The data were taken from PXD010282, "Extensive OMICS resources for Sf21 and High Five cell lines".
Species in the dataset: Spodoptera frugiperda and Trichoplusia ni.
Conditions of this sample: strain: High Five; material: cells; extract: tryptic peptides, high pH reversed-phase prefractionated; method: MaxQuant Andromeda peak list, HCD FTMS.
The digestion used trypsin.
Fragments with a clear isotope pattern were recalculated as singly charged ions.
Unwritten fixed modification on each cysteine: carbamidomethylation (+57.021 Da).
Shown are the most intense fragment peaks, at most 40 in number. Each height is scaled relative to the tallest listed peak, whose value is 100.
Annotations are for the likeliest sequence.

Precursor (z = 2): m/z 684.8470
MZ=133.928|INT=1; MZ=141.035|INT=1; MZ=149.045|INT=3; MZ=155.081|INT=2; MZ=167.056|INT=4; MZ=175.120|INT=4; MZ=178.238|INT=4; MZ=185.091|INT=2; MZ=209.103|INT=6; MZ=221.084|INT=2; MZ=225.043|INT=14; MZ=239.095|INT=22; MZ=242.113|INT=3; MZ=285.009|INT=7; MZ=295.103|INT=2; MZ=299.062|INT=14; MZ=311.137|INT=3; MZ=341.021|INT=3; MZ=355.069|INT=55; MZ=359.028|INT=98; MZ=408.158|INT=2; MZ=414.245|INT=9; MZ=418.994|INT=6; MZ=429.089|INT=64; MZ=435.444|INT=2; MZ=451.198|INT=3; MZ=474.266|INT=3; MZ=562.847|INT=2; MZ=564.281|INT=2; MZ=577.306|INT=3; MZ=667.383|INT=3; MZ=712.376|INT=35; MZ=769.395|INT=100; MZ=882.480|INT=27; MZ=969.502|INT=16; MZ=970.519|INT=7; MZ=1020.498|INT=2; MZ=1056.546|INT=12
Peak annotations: 175.120 = y1 +R, 414.245 = y4 +PAA, 712.376 = y7 +PSN, 769.395 = y8 +G, 882.480 = y9 +L, 969.502 = y10 +S, 1056.546 = y11 +S, 577.306 = y12++ +P, 242.113 = SGP internal
Sequences that fit:
#1 ASGPSSLGPSNPAAR | almost certain
Formula: C56H93N19O21 | Calculated monoisotopic mass: 1367.6793 Da | Backbone bonds with an ion: 8 of 14 | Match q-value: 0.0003 | Residues whose order the peaks leave open: A1-G3, P9-N11, P12-A14